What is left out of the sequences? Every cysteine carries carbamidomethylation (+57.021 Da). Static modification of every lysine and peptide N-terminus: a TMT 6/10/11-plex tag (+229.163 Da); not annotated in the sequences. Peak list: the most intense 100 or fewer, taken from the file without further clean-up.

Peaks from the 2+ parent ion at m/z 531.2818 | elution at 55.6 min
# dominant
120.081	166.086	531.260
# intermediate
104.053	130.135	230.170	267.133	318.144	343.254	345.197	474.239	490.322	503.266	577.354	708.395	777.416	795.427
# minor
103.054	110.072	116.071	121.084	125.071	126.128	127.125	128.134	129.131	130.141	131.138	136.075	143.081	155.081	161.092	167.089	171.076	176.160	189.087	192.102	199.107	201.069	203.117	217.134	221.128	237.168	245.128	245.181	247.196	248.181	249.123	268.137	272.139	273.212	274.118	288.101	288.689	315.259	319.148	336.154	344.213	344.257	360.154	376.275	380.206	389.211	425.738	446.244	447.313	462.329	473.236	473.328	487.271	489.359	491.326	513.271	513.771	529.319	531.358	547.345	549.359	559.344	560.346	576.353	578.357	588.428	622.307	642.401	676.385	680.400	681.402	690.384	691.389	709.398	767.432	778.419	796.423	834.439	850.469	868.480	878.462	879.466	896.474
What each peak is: y1 (166.09) | y2 (267.13) | b1 (343.25) | b2 (490.32) | b3 (577.35) | b4 (708.40) | b5 (795.43) | b6 (896.47) | y2-H2O (249.12) | y3-H2O (336.15) | b3-H2O (559.34) | b4-H2O (690.38) | b5-H2O (777.42) | b6-H2O (878.46) | a1 (315.26) | a2 (462.33) | a3 (549.36) | a4 (680.40) | a5 (767.43) | a6 (868.48) | internal ST-CO (161.09) | internal ST-H2O (171.08) | internal ST (189.09) | Imm-M (104.05) | Imm-F (120.08) | cleaved tag (230.17) | reporter (126.13) | reporter (127.13) | reporter (128.13) | reporter (129.13) | reporter (130.14) | reporter (130.14) | reporter (131.14) | Imm-F isotope (121.08) | y1 isotope (167.09) | y2 isotope (268.14) | b1 isotope (344.26) | b2 isotope (491.33) | b3-H2O isotope (560.35) | b3 isotope (578.36) | a4 isotope (681.40) | b4-H2O isotope (691.39) | b4 isotope (709.40) | b5-H2O isotope (778.42) | b5 isotope (796.42) | b6-H2O isotope (879.47)
Call: IFSMSTF (high)
Mods: only the fixed ones
Matched intensity: 59%
Cleavages seen: 6 of 6
Source protein: Uncharacterized protein (DQK91_02315, A0A6P1ZLU3)
Position in protein: 7-13
Precursor neutral mass: 1060.549 Da
Order taken from the database: none

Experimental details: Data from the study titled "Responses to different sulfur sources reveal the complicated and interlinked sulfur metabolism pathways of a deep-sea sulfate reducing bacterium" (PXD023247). Sample origin: Oceanidesulfovibrio marinus. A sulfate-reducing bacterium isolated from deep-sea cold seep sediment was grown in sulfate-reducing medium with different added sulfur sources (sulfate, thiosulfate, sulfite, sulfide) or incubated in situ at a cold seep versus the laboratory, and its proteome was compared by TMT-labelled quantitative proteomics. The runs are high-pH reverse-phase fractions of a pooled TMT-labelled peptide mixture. Sample conditions: run type: fraction series; strain: CS1; material: cells. Proteins were subjected to digestion with trypsin. Recorded with HCD fragmentation (instrument: Q Exactive Plus).